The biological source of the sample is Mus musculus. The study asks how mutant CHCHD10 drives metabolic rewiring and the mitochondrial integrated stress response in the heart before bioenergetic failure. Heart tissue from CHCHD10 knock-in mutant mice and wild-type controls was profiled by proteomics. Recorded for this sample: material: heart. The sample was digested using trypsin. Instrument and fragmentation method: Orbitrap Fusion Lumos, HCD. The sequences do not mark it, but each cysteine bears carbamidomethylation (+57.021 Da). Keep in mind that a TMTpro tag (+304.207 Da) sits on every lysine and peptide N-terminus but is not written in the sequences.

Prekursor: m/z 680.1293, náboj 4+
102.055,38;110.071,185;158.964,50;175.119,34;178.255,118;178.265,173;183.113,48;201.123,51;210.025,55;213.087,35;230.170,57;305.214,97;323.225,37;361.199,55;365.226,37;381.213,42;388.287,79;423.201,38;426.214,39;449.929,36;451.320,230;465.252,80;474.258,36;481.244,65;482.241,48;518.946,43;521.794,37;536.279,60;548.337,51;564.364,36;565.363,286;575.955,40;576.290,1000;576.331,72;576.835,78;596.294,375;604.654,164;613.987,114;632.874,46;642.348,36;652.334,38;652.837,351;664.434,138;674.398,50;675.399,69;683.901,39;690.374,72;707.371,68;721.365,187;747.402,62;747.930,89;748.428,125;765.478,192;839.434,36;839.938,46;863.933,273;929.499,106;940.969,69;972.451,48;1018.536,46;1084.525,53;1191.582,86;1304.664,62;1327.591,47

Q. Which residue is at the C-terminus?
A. That is lysine (K).

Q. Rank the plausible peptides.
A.
#1 EREEDIDLHLGDILTVNK (prob. 99%)

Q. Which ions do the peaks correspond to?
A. imm E 102.055 | imm H 110.071 | int TV-H2O 183.113 | int TV 201.123 | tag ion 305.214 | int HLGD 423.201 | y1 451.320 | b9+++ 481.244 | b5++ 482.241 | b10+++ 518.946 | y2-NH3 548.337 | y2 565.363 | b12+++ 576.290 | b7++ 596.294 | b13+++ 613.987 | b8++ 652.837 | y3 664.434 | b9++ 721.365 | y4 765.478 | b12++ 863.933 | b15-H2O++ 1018.536 | b7 1191.582 | b8 1304.664

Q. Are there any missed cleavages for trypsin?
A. n = 1; after R2.